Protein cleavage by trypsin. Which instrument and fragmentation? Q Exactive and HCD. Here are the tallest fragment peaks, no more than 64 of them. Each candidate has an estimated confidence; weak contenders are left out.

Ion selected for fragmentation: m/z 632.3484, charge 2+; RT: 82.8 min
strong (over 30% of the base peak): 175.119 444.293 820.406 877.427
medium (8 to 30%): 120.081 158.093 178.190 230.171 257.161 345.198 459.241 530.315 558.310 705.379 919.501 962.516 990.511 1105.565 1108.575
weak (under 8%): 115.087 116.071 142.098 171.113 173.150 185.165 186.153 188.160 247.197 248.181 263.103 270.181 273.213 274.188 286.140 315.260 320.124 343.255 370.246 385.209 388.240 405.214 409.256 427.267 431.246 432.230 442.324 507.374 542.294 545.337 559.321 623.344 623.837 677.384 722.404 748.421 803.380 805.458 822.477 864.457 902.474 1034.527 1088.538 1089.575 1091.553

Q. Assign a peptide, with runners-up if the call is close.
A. [TMT6plex]-DNVFDGLVR (confident, 99%)

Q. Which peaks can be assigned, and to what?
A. [(120.081, "imm. F"), (158.093, "y1-NH3"), (171.113, "internal-GL"), (175.119, "y1"), (230.171, "intact tag"), (257.161, "y2-NH3"), (263.103, "internal-FD"), (270.181, "internal-GLV"), (274.188, "y2"), (286.140, "internal-DGL"), (320.124, "internal-FDG"), (345.198, "b1"), (370.246, "y3-NH3"), (385.209, "internal-DGLV"), (427.267, "y4-NH3"), (431.246, "a2"), (444.293, "y4"), (459.241, "b2"), (530.315, "a3"), (542.294, "y5-NH3"), (558.310, "b3"), (559.321, "y5"), (623.344, "precursor-H2O++"), (623.837, "precursor-NH3++"), (677.384, "a4"), (705.379, "b4"), (803.380, "b5-NH3"), (805.458, "y7"), (820.406, "b5"), (877.427, "b6"), (902.474, "y8-NH3"), (919.501, "y8"), (962.516, "a7"), (990.511, "b7"), (1089.575, "b8")]